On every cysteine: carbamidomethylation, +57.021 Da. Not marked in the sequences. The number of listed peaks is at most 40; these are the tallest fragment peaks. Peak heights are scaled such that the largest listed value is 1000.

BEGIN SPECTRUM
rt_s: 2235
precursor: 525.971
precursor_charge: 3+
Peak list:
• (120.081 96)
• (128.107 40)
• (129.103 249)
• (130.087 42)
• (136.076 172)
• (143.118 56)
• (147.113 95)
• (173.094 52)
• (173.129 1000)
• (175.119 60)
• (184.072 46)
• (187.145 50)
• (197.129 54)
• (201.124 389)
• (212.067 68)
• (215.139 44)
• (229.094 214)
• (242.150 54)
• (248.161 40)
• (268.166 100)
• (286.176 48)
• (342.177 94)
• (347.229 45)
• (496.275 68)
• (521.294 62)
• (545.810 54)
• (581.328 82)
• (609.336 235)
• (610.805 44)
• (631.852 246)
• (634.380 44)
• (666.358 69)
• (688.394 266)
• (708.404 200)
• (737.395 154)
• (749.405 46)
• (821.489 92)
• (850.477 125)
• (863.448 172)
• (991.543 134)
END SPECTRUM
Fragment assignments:
ion	m/z
y1	147.113
y3	347.229
y5	521.294
y6	634.380
y7	749.405
y8	863.448
y9	991.543
y9++	496.275
y10++	545.810
y11++	581.328
y12++	631.852
y13++	688.394
b2	201.124
y1-H2O	129.103
y1-NH3	130.087
a2	173.129
int TA	173.094
int IT-CO	187.145
int IT-H2O	197.129
int IT	215.139
int ITA-H2O	268.166
int ITA	286.176
Candidate: TVITAVKNDLSSSLK
Conf.: 0.99
Modified residues: none; Elemental formula: C68H122N18O24; Monoisotopic mass: 1574.8879 Da; Bond coverage: 11 of 14; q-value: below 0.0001; Neutral mass: 1574.891 Da; Residues whose order the peaks leave open: T1-V2, S13-L14

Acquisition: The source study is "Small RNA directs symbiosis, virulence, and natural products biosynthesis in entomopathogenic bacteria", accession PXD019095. The sample originates from Photorhabdus laumondii. Cleavage enzyme: trypsin. These spectra were measured on Q Exactive.